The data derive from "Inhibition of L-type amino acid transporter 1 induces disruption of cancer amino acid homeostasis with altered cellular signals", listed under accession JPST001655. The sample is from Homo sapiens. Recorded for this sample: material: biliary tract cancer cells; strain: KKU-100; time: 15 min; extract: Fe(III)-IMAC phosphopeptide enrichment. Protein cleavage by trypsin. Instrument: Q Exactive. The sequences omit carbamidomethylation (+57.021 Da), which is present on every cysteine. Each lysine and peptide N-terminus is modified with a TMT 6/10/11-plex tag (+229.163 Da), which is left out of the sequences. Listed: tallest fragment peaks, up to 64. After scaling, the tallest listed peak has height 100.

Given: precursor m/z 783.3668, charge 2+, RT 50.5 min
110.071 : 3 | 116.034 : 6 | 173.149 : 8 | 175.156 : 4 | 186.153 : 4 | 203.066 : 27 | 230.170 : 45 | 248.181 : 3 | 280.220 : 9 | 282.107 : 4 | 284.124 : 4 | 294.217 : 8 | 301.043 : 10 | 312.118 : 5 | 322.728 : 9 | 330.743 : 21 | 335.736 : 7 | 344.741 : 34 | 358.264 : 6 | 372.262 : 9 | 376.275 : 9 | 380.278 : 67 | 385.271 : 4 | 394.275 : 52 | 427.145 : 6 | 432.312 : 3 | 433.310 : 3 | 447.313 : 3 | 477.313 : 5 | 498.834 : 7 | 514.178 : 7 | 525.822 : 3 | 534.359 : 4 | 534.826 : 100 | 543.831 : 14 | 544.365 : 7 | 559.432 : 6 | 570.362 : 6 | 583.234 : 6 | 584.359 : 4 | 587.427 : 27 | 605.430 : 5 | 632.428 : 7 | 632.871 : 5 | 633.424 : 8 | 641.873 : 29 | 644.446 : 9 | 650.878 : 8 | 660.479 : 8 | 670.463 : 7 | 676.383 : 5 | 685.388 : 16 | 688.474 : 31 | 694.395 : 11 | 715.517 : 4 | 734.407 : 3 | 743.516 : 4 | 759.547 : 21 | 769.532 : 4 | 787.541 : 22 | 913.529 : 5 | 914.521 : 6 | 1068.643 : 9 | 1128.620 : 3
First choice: KTVPS[Phospho]DVDS[Phospho] (confidence 99%)
Modified residues: phosphorylation on S5 and phosphorylation on S9
Monoisotopic mass: 1564.7193 Da
Error: -0.1 ppm
Backbone bonds with an ion: 4 of 8
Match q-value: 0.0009
Source protein: Receptor expression-enhancing protein 4 (REEP4, Q9H6H4)
Residues: 249-257
Organism: Homo sapiens
Neutral mass: 1564.719 Da
Residues the ladder does not order: P4-V7, D8-S9
Peak assignments:
y2	301.043
b1	587.427
b2	688.474
b3	787.541
y2-98	203.066
b2-18	670.463
b3-18	769.532
b5-98^2+	477.313
b6-98	1068.643
b6-98^2+	534.826
b7-98^2+	584.359
b8-98^2+	641.873
a1	559.432
a2	660.479
a3	759.547
intact tag	230.170